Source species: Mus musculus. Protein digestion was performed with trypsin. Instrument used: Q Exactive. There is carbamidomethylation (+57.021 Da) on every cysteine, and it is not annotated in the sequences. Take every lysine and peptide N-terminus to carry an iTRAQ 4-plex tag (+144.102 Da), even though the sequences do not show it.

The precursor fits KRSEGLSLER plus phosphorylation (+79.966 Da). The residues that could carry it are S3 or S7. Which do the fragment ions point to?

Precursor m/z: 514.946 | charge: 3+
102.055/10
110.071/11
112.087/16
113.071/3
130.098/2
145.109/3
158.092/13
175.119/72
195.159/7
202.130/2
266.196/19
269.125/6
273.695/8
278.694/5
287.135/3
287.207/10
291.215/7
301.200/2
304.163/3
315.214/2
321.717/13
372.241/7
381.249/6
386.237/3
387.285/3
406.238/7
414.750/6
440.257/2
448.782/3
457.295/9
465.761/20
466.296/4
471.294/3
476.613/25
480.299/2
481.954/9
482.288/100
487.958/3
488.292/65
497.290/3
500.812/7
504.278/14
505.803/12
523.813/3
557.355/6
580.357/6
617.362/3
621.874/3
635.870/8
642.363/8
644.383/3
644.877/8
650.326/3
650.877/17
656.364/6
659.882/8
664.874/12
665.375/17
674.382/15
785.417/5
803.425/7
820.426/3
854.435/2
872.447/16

S3 fits y4 at 504.278, y6 at 674.382 and y7 at 803.425; the alternative, S7, fails to. KRS[+79.9663]EGLSLER, with S3 as the site.

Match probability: 99%
Interpreted peaks:
102.055 immonium E
112.087 immonium R-NH3
145.109 cleaved tag
158.092 y1-NH3
175.119 y1
278.694 b2-NH3^2+
287.135 y2-NH3
287.207 b2^2+
304.163 y2
321.717 b3-H3PO4^2+
386.237 b4-H3PO4^2+
414.750 b5-H3PO4^2+
471.294 b6-H3PO4^2+
482.288 p-H3PO4^3+
504.278 y4
617.362 y5
635.870 b9-H3PO4^2+
674.382 y6
785.417 y7-H2O
803.425 y7
872.447 y8-H3PO4